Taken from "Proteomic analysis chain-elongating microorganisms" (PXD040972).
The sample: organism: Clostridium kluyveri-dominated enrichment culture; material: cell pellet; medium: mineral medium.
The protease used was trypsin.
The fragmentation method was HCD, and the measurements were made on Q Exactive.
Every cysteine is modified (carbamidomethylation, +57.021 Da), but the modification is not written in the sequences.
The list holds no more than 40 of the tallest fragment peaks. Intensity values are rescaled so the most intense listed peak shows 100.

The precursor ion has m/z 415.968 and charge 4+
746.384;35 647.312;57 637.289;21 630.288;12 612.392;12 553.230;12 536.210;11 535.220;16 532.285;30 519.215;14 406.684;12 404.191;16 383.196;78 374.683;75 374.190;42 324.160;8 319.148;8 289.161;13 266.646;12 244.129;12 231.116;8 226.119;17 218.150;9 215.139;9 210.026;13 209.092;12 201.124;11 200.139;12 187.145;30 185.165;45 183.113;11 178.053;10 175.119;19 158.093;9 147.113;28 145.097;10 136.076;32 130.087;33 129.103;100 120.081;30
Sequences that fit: {"IDKENTTIVN[Deamidated]GRGDK": 0.90}
Mods: deamidation on N10; Backbone bonds with an ion: 4 of 14; Observed mass: 1659.843 Da; Order not shown by the fragments: I1-I8, G11-D14
Peaks accounted for: 147.11 y1; 532.29 y5; 266.65 y5^2; 647.31 y6; 324.16 y6^2; 746.38 y7; 129.10 y1-H2O; 130.09 y1-NH3; 244.13 y2-H2O; 630.29 y6-NH3; 201.12 a2